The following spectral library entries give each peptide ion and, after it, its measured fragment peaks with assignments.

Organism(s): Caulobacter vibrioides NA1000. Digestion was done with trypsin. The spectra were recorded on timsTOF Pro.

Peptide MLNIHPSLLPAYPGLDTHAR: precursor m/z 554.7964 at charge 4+
- 217.136, 0.056 a2
- 221.122, 0.047
- 245.134, 0.042 b2
- 255.058, 0.051
- 264.108, 0.052
- 283.140, 0.062
- 290.157, 0.064
- 304.191, 0.050
- 320.177, 0.060
- 327.177, 0.051
- 356.673, 0.074
- 364.198, 0.050
- 365.194, 0.088 int NIH
- 375.206, 0.078
- 376.771, 0.073
- 385.209, 0.042 y7(2+)
- 397.700, 0.047
- 411.268, 0.046
- 416.713, 0.057
- 425.222, 0.051 y8-NH3(2+)
- 439.225, 0.055
- 454.248, 0.098 b4-H2O
- 478.269, 0.073
- 478.281, 0.049 int LNIH
- 479.270, 0.080
- 481.727, 0.057
- 484.260, 0.190 y4
- 486.233, 0.049 int PAYPG
- 486.295, 0.064
- 488.238, 0.044
- 506.275, 0.061
- 512.283, 0.081
- 515.259, 0.071 y9(2+)
- 515.769, 0.052
- 530.310, 0.049
- 543.239, 0.057
- 559.203, 0.048
- 559.930, 0.057
- 564.294, 0.090
- 581.352, 0.050
- 599.290, 0.279 y5
- 609.314, 0.144 b5
- 617.370, 0.071
- 624.362, 0.080
- 636.355, 0.055
- 647.348, 0.045
- 663.367, 0.047
- 692.351, 0.075
- 712.382, 0.080 y6
- 712.899, 0.046
- 715.414, 0.073
- 752.373, 0.070 y7-NH3
- 769.393, 0.542 y7
- 777.460, 0.050
- 866.300, 0.051
- 866.443, 1.000 y8
- 880.498, 0.067
- 888.472, 0.112 b8-H2O
- 906.475, 0.106
- 906.495, 0.059 b8
- 969.539, 0.172
- 1019.565, 0.062 b9
- 1020.591, 0.059
- 1032.051, 0.045
Probability correct: 0.99